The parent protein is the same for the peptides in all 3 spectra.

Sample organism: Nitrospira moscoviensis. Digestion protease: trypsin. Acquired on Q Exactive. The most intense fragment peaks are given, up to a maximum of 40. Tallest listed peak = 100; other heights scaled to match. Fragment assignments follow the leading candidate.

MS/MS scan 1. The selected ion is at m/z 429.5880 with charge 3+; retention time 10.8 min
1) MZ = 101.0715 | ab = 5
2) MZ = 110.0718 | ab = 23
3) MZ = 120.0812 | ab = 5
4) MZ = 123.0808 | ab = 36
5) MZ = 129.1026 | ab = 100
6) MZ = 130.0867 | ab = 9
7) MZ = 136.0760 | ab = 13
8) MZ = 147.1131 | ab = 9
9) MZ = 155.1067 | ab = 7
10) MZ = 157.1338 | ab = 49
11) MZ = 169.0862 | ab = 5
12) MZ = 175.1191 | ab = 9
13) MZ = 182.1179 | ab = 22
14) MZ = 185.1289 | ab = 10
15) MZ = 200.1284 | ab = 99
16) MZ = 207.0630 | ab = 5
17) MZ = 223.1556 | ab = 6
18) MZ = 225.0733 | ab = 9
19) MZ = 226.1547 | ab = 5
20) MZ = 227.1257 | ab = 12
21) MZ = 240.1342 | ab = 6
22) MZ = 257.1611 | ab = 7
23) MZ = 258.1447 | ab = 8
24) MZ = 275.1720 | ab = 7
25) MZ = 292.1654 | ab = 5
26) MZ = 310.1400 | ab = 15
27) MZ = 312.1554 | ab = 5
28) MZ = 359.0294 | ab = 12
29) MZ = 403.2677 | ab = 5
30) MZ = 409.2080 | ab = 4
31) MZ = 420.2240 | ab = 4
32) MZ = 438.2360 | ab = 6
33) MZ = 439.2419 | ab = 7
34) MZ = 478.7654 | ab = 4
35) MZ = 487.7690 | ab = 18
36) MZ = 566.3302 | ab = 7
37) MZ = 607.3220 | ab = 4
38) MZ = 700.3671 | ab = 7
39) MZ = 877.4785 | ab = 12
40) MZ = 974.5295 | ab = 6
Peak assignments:
ion	m/z
y(1) +K	147.1131
y(2) +Q	275.1720
y(3) +K	403.2677
y(4) +Y	566.3302
y(7) +PDV	877.4785
y(7) 2+	439.2419
y(8) +P	974.5295
y(8) 2+	487.7690
b(2) +AI	185.1289
y(1)-H2O	129.1026
y(1)-NH3	130.0867
y(2)-H2O	257.1611
y(2)-NH3	258.1447
y(8)-H2O 2+	478.7654
a(2)	157.1338
int(PPD)	310.1400
int(PDV)	312.1554
int(PPDV)	409.2080
int(YKQ)	420.2240
int(KPPD)	438.2360
int(PPDVYK)	700.3671
immonium Q	101.0715
immonium Y	136.0760
Sequence: AIKPPDVYKQK - 0.99

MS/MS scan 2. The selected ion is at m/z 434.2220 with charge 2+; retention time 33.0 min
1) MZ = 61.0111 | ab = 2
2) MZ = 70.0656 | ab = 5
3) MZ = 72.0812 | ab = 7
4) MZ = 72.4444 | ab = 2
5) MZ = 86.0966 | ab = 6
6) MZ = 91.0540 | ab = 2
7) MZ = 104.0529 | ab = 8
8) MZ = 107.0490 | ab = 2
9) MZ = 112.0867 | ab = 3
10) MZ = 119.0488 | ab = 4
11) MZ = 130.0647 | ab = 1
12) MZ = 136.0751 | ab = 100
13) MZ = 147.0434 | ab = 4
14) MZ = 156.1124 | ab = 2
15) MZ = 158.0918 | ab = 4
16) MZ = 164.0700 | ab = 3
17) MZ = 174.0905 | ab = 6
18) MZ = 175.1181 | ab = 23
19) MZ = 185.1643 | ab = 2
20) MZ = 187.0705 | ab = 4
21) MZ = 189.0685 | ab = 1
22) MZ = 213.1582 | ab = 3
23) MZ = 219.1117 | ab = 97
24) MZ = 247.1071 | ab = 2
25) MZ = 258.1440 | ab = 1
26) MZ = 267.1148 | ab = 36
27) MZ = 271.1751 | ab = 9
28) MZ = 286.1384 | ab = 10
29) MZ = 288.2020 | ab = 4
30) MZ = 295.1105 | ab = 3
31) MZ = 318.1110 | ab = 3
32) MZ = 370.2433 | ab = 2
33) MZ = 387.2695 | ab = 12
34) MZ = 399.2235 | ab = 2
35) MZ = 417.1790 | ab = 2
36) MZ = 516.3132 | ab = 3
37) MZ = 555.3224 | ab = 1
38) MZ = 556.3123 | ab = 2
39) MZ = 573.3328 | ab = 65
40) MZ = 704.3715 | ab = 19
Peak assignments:
ion	m/z
y(1) +R	175.1181
y(2) +L	288.2020
y(3) +V	387.2695
y(4) +E	516.3132
y(5) +G	573.3328
y(6) +M	704.3715
b(2) +YM	295.1105
y(1)-NH3	158.0918
y(2)-NH3	271.1751
y(3)-NH3	370.2433
y(5)-H2O	555.3224
a(2)	267.1148
int(VL-CO)	185.1643
int(GE)	187.0705
int(MG)	189.0685
int(VL)	213.1582
int(GEV)	286.1384
int(MGE)	318.1110
int(GEVL)	399.2235
int(MGEV)	417.1790
immonium V	72.0812
immonium L/I	86.0966
immonium M	104.0529
immonium R-NH3	112.0867
immonium Y	136.0751
Sequence: YMGEVLR - 0.99

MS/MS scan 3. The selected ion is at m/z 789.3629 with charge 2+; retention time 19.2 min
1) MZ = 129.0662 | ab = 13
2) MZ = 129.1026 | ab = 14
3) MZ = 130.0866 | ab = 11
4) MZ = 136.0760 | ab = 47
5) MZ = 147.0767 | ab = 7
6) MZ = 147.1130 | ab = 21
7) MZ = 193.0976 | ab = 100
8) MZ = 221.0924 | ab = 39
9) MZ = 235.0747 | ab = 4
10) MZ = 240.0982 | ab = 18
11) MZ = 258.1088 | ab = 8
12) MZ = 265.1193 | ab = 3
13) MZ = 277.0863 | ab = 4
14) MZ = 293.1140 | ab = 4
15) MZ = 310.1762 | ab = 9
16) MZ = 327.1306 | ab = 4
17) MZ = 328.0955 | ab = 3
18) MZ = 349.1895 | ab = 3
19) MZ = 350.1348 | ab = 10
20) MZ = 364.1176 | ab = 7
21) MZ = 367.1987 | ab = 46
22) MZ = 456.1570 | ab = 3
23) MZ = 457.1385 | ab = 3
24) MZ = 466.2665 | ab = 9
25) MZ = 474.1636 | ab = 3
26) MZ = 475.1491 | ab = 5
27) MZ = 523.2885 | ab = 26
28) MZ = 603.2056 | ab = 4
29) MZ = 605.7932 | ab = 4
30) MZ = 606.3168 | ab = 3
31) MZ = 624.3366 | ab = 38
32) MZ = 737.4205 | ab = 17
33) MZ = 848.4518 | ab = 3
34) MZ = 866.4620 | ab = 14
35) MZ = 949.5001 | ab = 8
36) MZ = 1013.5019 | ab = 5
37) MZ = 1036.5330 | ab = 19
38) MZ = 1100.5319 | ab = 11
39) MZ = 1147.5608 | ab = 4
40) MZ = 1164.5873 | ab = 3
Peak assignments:
ion	m/z
y(1) +K	147.1130
y(2) +Y	310.1762
y(3) +G	367.1987
y(4) +V	466.2665
y(5) +G	523.2885
y(6) +T	624.3366
y(7) +I	737.4205
y(8) +E	866.4620
y(9) +M[Oxidation]	1013.5019
y(10) +S	1100.5319
b(2) +GY	221.0924
b(3) +E	350.1348
y(1)-H2O	129.1026
y(1)-NH3	130.0866
y(3)-H2O	349.1895
y(8)-H2O	848.4518
y(9)-CH4SO	949.5001
y(10)-CH4SO	1036.5330
y(11)-CH4SO	1164.5873
y(11)-H2O 2+	605.7932
a(2)	193.0976
int(SM[Oxidation])	235.0747
int(EQ-H2O)	240.0982
int(EQ)	258.1088
int(YE-CO)	265.1193
int(M[Oxidation]E)	277.0863
int(YE)	293.1140
int(SM[Oxidation]E)	364.1176
immonium Y	136.0760
Sequence: GYEQSM[Oxidation]EITGVGYK - 0.99

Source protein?
Large ribosomal subunit protein uL6 (rplF, A0A0K2G9V7).

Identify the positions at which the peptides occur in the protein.
GYEQSMEITGVGYK (82-95), AIKPPDVYKQK (150-160), YMGEVLR (164-170).

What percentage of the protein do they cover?
A total of 32 of 178 residues (18%).